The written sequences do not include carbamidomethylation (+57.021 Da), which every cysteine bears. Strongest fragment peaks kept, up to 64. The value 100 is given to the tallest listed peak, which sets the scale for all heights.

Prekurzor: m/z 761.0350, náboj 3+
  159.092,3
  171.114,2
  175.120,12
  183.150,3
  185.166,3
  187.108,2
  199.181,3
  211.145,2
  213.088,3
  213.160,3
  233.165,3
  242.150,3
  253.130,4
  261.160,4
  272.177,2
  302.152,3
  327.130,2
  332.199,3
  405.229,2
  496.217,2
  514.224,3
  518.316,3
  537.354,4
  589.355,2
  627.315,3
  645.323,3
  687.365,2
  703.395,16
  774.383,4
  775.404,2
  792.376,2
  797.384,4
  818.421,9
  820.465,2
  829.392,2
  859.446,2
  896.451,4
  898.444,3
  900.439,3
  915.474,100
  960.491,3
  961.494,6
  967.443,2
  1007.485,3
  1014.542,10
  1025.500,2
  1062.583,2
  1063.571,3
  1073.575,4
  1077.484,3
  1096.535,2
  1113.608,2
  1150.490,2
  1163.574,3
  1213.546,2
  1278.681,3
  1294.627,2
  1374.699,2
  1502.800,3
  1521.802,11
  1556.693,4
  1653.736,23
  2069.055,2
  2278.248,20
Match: GSGSGSVLFSECVVPDNALMVR
Est. probability: 99%
Runners-up: none
Error: -2.1 ppm | Matched intensity: 54% | Organism: Streptomyces rimosus | Precursor neutral mass: 2280.083 Da | Stretches of unproven order: G1-L8, F9-C12, M20-V21
Fragment matches: 175.120 y1, 185.166 internal VL-CO, 187.108 internal SV, 213.088 internal PD, 213.160 internal VL, 233.165 internal LF-CO, 261.160 internal LF, 327.130 internal PDN, 405.229 y3, 514.224 b7-H2O, 518.316 y4, 589.355 y5, 627.315 b8-H2O, 645.323 b8, 703.395 y6, 774.383 b9-H2O, 818.421 y7, 898.444 y8-NH3, 915.474 y8, 1014.542 y9, 1113.608 y10, 1150.490 b12-H2O

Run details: Species sampled: Streptomyces rimosus subsp. rimosus. Sample details: material: cells. The peptides come from proteins digested with trypsin. For these measurements the instrument was Q Exactive HF. Note that fragments of known charge are reported as if singly charged.